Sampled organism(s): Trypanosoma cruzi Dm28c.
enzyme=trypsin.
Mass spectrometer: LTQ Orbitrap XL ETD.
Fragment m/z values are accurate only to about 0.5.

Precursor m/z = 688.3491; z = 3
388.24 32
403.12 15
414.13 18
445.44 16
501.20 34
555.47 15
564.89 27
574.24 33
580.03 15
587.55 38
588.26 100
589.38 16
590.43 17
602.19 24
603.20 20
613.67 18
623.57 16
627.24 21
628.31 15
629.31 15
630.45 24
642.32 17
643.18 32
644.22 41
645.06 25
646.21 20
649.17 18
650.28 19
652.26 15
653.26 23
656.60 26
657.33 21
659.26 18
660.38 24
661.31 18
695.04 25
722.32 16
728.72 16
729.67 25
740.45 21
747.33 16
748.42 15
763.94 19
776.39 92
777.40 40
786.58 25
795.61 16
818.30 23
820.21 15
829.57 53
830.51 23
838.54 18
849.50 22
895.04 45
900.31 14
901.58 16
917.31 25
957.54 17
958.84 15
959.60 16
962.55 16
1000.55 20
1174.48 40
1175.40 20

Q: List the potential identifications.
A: {"MNDLQDTVQELTSSIIQK": "secure"}

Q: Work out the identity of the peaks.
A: 388.24 (y(3)) | 501.20 (y(4)) | 588.26 (y(5)) | 776.39 (y(7)) | 445.44 (y(8)^2) | 574.24 (y(10)^2) | 623.57 (y(11)^2) | 795.61 (y(14)^2) | 602.19 (b(5)) | 818.30 (b(7)) | 917.31 (b(8)) | 1174.48 (b(10)) | 587.55 (b(10)^2) | 644.22 (b(11)^2) | 695.04 (b(12)^2) | 838.54 (b(15)^2) | 895.04 (b(16)^2) | 958.84 (b(17)^2) | 657.33 (y(6)-H2O) | 900.31 (b(8)-NH3) | 829.57 (b(15)-H2O^2) | 589.38 (y(5) M+1) | 777.40 (y(7) M+1) | 1175.40 (b(10) M+1)